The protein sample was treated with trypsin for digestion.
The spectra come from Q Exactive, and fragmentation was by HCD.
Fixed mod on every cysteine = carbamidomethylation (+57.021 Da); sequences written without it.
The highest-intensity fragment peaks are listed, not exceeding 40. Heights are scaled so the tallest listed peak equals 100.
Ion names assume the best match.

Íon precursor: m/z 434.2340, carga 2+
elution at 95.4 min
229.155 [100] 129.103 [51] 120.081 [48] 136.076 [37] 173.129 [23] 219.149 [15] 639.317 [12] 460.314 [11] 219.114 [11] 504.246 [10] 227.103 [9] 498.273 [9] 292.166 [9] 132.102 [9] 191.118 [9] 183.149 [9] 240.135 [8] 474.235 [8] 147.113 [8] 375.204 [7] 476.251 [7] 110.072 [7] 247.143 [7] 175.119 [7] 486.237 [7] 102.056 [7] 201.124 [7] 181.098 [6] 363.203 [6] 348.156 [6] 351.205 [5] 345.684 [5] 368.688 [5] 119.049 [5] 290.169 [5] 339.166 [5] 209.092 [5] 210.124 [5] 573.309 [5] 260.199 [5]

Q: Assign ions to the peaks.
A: [(132.102, "y1 +I"), (229.155, "y2 +P"), (292.166, "b2 +YK"), (363.203, "b3 +A"), (639.317, "b5 +FE"), (368.688, "b6^2 +P"), (191.118, "int AF-28"), (209.092, "int EP-18"), (219.114, "int AF"), (227.103, "int EP"), (348.156, "int AFE"), (476.251, "int KAFE"), (102.056, "Imm-E"), (120.081, "Imm-F"), (136.076, "Imm-Y")]

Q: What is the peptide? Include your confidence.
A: YKAFEPI, 85%; other, 15%